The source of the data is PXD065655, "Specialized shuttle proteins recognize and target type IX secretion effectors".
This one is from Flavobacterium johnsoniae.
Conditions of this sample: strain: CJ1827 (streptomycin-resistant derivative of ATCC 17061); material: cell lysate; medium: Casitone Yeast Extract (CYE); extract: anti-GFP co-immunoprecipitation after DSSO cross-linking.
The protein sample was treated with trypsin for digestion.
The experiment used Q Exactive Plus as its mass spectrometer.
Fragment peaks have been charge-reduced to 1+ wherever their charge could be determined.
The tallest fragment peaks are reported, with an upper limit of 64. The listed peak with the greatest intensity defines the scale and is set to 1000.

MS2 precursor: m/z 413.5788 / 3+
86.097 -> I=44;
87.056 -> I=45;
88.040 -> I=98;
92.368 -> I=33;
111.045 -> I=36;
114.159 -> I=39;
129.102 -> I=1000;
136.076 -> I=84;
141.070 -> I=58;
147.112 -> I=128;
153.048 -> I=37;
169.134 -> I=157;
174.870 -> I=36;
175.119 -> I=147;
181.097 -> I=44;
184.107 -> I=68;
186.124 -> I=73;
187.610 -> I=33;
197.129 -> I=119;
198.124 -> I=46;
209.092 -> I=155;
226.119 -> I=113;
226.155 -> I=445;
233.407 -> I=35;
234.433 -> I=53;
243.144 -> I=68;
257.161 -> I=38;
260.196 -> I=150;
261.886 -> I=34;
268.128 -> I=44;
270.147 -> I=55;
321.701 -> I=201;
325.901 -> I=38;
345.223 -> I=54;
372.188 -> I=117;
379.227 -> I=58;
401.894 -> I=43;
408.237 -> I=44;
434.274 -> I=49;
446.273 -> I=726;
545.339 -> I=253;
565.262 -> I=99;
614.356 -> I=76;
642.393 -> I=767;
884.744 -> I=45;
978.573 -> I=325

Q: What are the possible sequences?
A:
1. NKEPKPVTAVR (confidence 99%)

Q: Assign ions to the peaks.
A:
175.119	y1 +R
345.223	y3 +AV
446.273	y4 +T
545.339	y5 +V
642.393	y6 +P
321.701	y6^2
434.274	y8^2 +PK
243.144	b2 +NK
372.188	b3 +E
257.161	y2-NH3
978.573	y9-H2O
226.119	b2-NH3
87.056	a1
169.134	internal PV-CO
197.129	internal PV
226.155	internal PK

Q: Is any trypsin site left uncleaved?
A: Yes; the enzyme missed 1, after K2.

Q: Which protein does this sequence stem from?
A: Iron complex outermembrane recepter protein (SAMN05444388_10520, A0A1M5NI94), residues 50 to 60.

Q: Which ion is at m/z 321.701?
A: The annotation at m/z 321.701 is y6^2, which stands for the last 6 residues (PVTAVR), charge 2+.

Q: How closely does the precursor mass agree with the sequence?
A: Calculated m/z: 413.5787; error: +0.2 ppm.